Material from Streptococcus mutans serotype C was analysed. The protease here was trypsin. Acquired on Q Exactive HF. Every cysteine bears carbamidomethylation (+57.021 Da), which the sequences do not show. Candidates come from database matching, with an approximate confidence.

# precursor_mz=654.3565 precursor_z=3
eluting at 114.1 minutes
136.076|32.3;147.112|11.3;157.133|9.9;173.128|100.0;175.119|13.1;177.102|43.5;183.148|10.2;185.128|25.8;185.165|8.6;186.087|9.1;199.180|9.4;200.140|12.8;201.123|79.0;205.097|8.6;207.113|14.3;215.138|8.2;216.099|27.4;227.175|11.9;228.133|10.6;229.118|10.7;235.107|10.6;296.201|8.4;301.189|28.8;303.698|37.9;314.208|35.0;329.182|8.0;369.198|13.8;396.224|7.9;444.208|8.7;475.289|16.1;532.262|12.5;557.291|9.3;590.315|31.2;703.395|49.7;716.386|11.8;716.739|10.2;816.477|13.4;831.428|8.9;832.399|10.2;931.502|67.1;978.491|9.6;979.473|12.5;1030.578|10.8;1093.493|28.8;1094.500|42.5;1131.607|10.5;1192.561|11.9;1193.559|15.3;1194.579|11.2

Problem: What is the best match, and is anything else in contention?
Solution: SILLSMGQTVDIIDTNIK - confident

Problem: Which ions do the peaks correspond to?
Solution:
  173.128 a2
  201.123 b2
  931.502 b9
  703.395 y6
  314.208 b3
  590.315 y5
  216.099 int. TN
  475.289 y4
  816.477 y7
  200.140 int. NI-CO
  227.175 int. IL
  147.112 y1
  1030.578 b10
  229.118 int. DI
  228.133 int. NI
  1131.607 y10
  199.180 int. IL-CO
  186.087 int. GQ
  444.208 int. QTVD
  296.201 b3-H2O
  329.182 int. QTV

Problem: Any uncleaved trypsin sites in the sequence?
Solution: None.

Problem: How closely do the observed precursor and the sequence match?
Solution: Calculated m/z 654.3590 implies an error of -3.8 ppm.

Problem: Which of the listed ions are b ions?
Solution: b2, b3, b9 and b10.